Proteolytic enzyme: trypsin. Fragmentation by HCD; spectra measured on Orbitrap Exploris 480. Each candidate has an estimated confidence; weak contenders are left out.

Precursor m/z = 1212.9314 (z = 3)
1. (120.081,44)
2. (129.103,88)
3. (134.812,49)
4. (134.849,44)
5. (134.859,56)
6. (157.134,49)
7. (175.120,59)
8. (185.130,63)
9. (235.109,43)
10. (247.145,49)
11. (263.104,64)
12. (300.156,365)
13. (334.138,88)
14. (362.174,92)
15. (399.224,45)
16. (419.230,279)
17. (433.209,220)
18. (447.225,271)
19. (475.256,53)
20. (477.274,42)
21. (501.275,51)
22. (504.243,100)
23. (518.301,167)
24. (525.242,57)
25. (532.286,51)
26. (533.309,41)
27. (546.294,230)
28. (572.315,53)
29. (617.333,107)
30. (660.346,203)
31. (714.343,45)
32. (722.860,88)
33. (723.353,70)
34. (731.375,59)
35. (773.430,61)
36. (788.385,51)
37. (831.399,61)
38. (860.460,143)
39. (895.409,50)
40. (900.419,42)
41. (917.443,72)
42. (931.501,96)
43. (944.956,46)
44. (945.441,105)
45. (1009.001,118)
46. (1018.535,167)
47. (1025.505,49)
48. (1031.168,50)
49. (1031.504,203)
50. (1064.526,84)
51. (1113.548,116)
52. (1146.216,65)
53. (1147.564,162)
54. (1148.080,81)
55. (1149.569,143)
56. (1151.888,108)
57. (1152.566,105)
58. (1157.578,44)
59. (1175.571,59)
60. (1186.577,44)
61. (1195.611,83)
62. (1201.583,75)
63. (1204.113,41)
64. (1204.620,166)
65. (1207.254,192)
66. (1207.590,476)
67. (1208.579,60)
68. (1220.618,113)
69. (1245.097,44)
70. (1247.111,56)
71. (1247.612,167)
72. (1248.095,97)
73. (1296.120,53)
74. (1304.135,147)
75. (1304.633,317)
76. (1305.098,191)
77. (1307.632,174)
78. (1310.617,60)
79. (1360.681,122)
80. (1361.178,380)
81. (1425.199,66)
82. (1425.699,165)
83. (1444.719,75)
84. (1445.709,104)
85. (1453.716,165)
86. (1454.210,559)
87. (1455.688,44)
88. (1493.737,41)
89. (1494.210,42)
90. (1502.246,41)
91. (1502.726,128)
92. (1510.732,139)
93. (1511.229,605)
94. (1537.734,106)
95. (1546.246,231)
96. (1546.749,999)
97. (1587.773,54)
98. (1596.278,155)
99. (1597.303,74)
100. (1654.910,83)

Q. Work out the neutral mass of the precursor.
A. 3635.772 Da, obtained as 3 × (m/z − 1.00728).

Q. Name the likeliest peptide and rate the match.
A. LADFVANGELNAEYIKVESEHSAMSASIGASAAGAR (near certain, 99%)

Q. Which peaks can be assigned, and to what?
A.
175.120	y1
532.286	y6
660.346	y8
773.430	y9
860.460	y10
931.501	y11
1018.535	y12
1149.569	y13
1220.618	y14
1307.632	y15
1444.719	y16
722.860	y16^2
895.409	y19^2
944.956	y20^2
1009.001	y21^2
1247.111	y25^2
1304.135	y26^2
1360.681	y27^2
1425.199	y28^2
1453.716	y29^2
1510.732	y30^2
1546.246	y31^2
185.130	b2
300.156	b3
447.225	b4
546.294	b5
617.333	b6
731.375	b7
917.443	b9
1537.734	y31-NH3^2
714.343	b7-NH3
900.419	b9-NH3
1587.773	b31-H2O^2
157.134	a2
419.230	a4
518.301	a5
1207.254	precursor-NH3^3
362.174	internal DFV
433.209	internal ADFV
120.081	F immonium
1207.590	precursor-NH3^3 M+1
1304.633	y26^2 M+1
1361.178	y27^2 M+1
1425.699	y28^2 M+1
1454.210	y29^2 M+1

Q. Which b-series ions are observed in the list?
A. b2, b3, b4, b5, b6, b7 and b9.

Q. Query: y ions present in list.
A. y1, y6, y8, y9, y10, y11, y12, y13, y14, y15, y16, y19, y20, y21, y25, y26, y27, y28, y29, y30 and y31.

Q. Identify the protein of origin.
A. Pyruvate synthase subunit PorA (porA, Q6LX47, Methanococcus maripaludis), residues 40 to 75.